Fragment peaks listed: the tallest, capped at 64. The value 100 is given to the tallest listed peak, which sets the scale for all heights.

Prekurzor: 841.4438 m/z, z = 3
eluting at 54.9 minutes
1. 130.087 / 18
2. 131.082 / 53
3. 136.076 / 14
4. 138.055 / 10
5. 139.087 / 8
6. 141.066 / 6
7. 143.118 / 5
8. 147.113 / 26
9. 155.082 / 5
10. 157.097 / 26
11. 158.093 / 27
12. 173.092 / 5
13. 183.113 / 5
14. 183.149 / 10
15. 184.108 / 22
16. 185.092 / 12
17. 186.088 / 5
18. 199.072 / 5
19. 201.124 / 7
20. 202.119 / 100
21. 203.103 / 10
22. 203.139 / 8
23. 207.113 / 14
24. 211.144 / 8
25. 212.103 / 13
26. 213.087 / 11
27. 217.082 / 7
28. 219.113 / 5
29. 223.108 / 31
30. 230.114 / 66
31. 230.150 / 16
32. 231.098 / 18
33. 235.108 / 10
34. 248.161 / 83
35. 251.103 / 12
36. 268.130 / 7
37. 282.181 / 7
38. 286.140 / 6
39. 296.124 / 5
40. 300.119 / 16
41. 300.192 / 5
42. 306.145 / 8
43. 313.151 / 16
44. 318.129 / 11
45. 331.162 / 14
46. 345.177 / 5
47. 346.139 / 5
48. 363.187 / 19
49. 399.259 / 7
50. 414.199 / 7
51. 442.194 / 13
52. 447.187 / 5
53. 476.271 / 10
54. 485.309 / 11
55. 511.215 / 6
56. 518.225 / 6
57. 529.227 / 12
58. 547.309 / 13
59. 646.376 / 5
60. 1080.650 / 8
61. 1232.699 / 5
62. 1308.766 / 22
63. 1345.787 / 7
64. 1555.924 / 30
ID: (cam)-TATESFASDPILYRPVAVALDTK
Match probability: 75%
Also possible: none in contention
Peaks accounted for:
m/z 147.113: y1
m/z 248.161: y2
m/z 363.187: y3
m/z 476.271: y4
m/z 547.309: y5
m/z 646.376: y6
m/z 1232.699: y11
m/z 1345.787: y12
m/z 1555.924: y14
m/z 230.114: b2
m/z 331.162: b3
m/z 130.087: y1-NH3
m/z 230.150: y2-H2O
m/z 345.177: y3-H2O
m/z 173.092: y3-H2O++
m/z 212.103: b2-H2O
m/z 313.151: b3-H2O
m/z 442.194: b4-H2O
m/z 529.227: b5-H2O
m/z 131.082: a1
m/z 202.119: a2
m/z 183.149: int. PI-CO
m/z 185.092: int. DP-CO
m/z 199.072: int. ES-H2O
m/z 203.103: int. TE-CO
m/z 207.113: int. SF-CO
m/z 211.144: int. PI
m/z 213.087: int. DP
m/z 217.082: int. ES
m/z 219.113: int. FA
m/z 231.098: int. TE
m/z 235.108: int. SF
m/z 300.119: int. SDP
m/z 306.145: int. SFA
m/z 318.129: int. TES
m/z 136.076: Y immonium

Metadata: Organism(s): Equus caballus. Recorded for this sample: material: synovial fluid; health: healthy; collection: post mortem, abattoir; extract: ProteoMiner low-abundance protein enrichment, on-bead tryptic digest. Proteins were subjected to digestion with trypsin. Instrument of acquisition: Q Exactive.